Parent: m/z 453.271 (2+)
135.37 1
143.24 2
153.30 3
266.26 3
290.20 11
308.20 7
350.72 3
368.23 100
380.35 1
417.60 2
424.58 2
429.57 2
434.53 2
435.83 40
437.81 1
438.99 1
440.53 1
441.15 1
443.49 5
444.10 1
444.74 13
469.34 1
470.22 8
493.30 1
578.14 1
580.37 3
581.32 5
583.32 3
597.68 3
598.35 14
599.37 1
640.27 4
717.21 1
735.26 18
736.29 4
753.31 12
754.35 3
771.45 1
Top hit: GIHQGFLK(+6)
Assignment confidence: very high
Monoisotopic mass: 904.5226 Da
Bond coverage: 5 of 7
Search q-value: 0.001
Protein's organism: Mus musculus
Observed mass: 904.527 Da
Order not fixed by the main ion series: G1-I2, G5-F6
Assigned peaks: y2 (266.26), b3-H2O (290.20), b3 (308.20), y6++ (368.23), y4 (470.22), y5-H2O (580.37), y5-NH3 (581.32), y5 (598.35), y5 isotope (599.37), b6 (640.27), y6 or b7-H2O (735.26), b7 (753.31), b7 isotope (754.35)

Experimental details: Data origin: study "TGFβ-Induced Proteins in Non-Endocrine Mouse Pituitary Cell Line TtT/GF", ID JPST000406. organism=Mus musculus. The sample: strain: TtT/GF; material: cultured cells; silac mix: vehicle (light) and SB431542 TGFβ receptor I inhibitor (heavy); fraction: fraction 24. The protease used was trypsin. Mass spectrometer: LTQ Orbitrap. Fragment tolerance: 0.5 m/z.